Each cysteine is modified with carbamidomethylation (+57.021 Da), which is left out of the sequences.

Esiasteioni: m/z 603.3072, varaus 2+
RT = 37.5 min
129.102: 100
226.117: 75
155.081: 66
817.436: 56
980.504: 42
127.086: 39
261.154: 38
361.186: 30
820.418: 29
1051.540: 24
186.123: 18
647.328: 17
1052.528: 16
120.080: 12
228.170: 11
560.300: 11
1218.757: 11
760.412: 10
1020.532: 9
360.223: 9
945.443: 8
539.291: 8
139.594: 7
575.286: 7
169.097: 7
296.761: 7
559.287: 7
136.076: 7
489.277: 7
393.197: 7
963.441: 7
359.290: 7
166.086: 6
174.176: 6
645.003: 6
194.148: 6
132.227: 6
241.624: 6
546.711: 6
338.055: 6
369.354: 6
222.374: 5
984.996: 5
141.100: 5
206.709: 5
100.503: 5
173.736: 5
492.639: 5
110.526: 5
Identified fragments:
| m/z | ion |
|---|---|
| 261.154 | y(2) +KN |
| 360.223 | y(3) +V |
| 560.300 | y(5) +AE |
| 647.328 | y(6) +S |
| 760.412 | y(7) +L |
| 817.436 | y(8) +G |
| 980.504 | y(9) +Y |
| 1051.540 | y(10) +A |
| 155.081 | b(2) +GP |
| 226.117 | b(3) +A |
| 559.287 | b(6) +YGL |
| 127.086 | a(2) |
| 141.100 | internal PA-28 |
| 169.097 | internal PA |
| 228.170 | internal VK |
| 136.076 | imm Y |
Candidate sequences:
1. GPAYGLSAEVKN (prob. 90%)
Modified residues: none
Molecular formula: C53H84N14O18
Cleavages seen: 8 of 11
Protein match: Calponin-1 (CNN1, P51911)
Observed mass: 1204.600 Da
Order taken from the database: G1-P2, A8-E9, K11-N12

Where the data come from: Sample from Homo sapiens. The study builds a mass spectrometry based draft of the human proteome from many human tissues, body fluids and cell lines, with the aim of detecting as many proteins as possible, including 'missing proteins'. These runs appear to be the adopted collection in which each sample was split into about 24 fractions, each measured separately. For these spectra the fragmentation method was HCD.